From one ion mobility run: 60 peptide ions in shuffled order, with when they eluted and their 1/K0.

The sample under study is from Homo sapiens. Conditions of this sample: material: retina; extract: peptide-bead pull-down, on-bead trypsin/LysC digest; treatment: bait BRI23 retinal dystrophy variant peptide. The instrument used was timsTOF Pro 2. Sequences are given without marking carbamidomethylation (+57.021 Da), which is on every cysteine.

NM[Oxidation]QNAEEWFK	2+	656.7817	24.1	0.987
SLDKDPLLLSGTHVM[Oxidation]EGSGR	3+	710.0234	23.6	0.984
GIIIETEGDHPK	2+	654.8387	15.1	0.981
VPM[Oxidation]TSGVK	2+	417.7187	9.0	0.756
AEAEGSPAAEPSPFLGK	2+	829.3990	22.8	1.058
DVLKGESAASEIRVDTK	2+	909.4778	18.0	1.194
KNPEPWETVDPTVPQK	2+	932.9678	23.9	1.123
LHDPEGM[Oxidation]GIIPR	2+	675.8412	23.0	0.981
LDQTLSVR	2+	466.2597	14.1	0.808
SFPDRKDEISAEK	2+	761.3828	9.9	1.007
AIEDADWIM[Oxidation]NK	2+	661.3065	29.9	0.949
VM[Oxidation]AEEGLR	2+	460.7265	11.7	0.804
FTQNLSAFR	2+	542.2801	22.7	0.873
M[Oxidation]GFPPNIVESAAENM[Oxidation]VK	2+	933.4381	41.0	1.152
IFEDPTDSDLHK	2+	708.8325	15.9	0.997
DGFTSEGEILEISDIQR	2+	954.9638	37.2	1.147
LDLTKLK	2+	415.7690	11.3	0.774
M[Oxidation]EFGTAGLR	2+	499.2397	22.3	0.829
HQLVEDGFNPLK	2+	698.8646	24.7	1.011
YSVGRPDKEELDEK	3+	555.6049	11.2	0.800
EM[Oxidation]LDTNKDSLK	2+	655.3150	11.9	0.973
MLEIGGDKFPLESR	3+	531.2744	31.5	0.803
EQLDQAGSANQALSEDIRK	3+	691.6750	19.2	0.977
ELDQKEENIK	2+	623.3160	7.5	0.928
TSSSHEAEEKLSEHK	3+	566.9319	6.3	0.830
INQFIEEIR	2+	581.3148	28.4	0.905
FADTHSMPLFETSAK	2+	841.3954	27.6	1.096
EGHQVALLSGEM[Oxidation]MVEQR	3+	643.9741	29.9	0.937
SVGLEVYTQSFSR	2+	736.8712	31.4	1.020
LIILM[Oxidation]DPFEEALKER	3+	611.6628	39.7	0.884
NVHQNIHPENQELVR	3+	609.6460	10.8	0.920
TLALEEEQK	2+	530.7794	13.8	0.874
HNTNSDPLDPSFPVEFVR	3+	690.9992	35.7	0.949
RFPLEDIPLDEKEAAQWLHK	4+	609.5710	37.8	0.874
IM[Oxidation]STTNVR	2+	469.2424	6.4	0.803
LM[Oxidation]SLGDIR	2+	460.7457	27.1	0.815
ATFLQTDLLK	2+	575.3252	33.7	0.938
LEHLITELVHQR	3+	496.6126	26.3	0.813
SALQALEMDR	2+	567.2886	26.1	0.885
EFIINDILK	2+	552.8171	39.0	0.880
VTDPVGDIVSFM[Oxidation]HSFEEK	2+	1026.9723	38.1	1.228
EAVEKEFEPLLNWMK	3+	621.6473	41.5	0.850
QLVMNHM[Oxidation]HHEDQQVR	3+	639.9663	8.6	0.863
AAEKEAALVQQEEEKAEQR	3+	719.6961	17.8	0.975
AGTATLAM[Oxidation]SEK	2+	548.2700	12.5	0.887
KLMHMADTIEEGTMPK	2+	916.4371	20.0	1.142
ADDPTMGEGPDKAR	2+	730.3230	8.3	0.962
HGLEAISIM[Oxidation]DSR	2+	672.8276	26.2	0.982
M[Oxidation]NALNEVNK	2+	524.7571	12.9	0.847
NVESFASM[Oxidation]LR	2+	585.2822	33.6	0.891
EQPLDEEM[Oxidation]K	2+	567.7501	13.3	0.879
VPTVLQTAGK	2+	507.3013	16.6	0.836
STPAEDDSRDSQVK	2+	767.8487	5.7	1.039
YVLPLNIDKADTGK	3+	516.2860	29.5	0.852
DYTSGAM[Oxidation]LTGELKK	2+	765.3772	23.0	1.031
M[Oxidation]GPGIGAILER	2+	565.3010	32.5	0.887
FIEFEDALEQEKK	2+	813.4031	30.7	1.122
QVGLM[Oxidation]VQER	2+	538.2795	13.8	0.878
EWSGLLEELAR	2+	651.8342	40.9	0.946
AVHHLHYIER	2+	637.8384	7.5	0.970